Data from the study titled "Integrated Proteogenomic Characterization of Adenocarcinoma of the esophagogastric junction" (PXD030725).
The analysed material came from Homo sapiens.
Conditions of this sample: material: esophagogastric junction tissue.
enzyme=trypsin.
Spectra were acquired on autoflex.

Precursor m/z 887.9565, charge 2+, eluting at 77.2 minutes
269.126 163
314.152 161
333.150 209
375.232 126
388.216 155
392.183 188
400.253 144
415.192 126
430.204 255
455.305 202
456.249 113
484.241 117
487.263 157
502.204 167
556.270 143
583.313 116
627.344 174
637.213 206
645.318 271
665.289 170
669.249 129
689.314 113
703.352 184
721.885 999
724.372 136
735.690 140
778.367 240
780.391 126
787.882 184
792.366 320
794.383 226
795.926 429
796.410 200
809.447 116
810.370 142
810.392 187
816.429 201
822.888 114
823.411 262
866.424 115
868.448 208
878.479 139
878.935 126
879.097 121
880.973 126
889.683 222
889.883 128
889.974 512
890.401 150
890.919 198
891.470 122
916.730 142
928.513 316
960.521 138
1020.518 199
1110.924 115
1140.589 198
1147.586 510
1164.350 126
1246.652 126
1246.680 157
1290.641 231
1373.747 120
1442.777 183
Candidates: {"ANFPVVQQLLDSGVC(cam)K": 0.80, "other": 0.20}
Annotation: 333.15 is b3, 430.20 is b4, 665.29 is y6, 721.89 is y13(2+), 778.37 is y7, 891.47 is y8, 1147.59 is y10, 1246.65 is y11, 1442.78 is y13